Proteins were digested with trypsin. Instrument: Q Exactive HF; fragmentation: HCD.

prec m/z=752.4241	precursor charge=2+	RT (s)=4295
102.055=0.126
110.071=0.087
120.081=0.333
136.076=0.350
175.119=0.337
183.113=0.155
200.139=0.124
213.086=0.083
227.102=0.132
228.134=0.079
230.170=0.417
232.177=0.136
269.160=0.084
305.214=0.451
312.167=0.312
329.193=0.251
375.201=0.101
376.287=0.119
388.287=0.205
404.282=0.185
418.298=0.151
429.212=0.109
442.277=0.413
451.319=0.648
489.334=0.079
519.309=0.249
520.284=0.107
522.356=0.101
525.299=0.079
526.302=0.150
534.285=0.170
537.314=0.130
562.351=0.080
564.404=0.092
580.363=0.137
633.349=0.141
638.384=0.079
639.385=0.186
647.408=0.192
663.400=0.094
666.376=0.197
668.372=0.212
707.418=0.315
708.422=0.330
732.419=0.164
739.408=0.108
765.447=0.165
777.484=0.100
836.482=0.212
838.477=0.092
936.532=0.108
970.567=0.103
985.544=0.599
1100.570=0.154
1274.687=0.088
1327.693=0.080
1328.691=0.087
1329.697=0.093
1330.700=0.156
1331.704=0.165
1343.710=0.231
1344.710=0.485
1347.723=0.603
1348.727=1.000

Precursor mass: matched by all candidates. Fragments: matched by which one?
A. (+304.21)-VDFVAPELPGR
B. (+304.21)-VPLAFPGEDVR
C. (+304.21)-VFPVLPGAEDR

Choice A, (+304.21)-VDFVAPELPGR.

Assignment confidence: 90%
Marked peaks:
102.055  immonium E
120.081  immonium F
175.119  y1
305.214  tag ion
312.167  y3-NH3
329.193  y3
376.287  a1
404.282  b1
442.277  y4
519.309  b2
638.384  a3
666.376  b3
668.372  y6
739.408  y7
765.447  b4
836.482  b5
838.477  y8
985.544  y9
1100.570  y10